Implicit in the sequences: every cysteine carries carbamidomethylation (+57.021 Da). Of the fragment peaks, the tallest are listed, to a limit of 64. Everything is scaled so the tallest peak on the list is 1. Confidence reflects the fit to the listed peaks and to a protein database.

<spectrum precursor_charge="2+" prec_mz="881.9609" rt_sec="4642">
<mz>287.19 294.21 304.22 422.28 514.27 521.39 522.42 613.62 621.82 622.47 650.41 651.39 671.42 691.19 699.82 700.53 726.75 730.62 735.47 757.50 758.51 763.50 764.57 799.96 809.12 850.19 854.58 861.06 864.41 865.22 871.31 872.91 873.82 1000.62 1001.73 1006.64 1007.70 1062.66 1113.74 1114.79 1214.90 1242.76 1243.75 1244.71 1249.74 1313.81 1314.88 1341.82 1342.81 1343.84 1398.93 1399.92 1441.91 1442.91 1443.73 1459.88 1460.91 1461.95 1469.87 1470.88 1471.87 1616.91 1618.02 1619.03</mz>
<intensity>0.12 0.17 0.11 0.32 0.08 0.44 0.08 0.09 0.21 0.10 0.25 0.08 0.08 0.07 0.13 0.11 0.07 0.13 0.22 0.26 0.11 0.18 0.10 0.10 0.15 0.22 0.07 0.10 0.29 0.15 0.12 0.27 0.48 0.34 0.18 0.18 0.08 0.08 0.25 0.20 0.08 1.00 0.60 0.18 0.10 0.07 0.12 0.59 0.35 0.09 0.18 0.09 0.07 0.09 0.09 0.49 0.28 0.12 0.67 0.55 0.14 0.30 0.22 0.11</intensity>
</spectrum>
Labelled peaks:
294.21 → y2
422.28 → y4
521.39 → y5
650.41 → y6
763.50 → y7
1006.64 → y9
1249.74 → y11
1459.88 → y13
730.62 → y13^2+
304.22 → b2
757.50 → b6
1000.62 → b8
1113.74 → b9
1242.76 → b10
1341.82 → b11
671.42 → b11^2+
1398.93 → b12
1469.87 → b13
735.47 → b13^2+
1616.91 → b14
1442.91 → y13-NH3
287.19 → b2-NH3
854.58 → b7-NH3
691.19 → b12-H2O^2+
1313.81 → a11
872.91 → prec-H2O^2+
522.42 → y5 isotope
651.39 → y6 isotope
758.51 → b6 isotope
764.57 → y7 isotope
1001.73 → b8 isotope
1007.70 → y9 isotope
1114.79 → b9 isotope
1243.75 → b10 isotope
1342.81 → b11 isotope
1399.92 → b12 isotope
1443.73 → y13-NH3 isotope
1460.91 → y13 isotope
1470.88 → b13 isotope
1618.02 → b14 isotope
Suggested sequence: FRPINENELEVGAFK
Probability: 99%
Lower-ranked matches: none in contention
Chemical formula: C80H123N21O24; Theoretical neutral mass: 1761.9050 Da; Source protein: Uncharacterized protein (NWMN_0685, A0A0H3K7J3); Protein positions: 217-231; Organism: Staphylococcus aureus; Precursor neutral mass: 1761.907 Da; Stretches of unproven order: F1-R2, P3-I4, N5-E6, N7-E8

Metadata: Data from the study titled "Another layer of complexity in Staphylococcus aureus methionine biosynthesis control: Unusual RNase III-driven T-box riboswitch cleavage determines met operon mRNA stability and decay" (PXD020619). The analysed material came from Staphylococcus aureus subsp. aureus str. Newman. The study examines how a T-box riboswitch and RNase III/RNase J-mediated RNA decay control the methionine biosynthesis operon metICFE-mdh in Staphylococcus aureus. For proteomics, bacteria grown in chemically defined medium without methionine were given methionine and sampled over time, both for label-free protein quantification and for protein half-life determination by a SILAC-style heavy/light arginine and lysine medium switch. Conditions of this sample: strain: Newman; material: cells; medium: chemically defined medium without methionine; treatment: methionine addition after methionine deprivation; dose: 10 mM methionine; time: 60 min after methionine addition; method: Orbitrap Elite, label-free. Digestion was done with trypsin. Fragmentation mode: CID. Expect fragment mass errors of up to 0.5 m/z.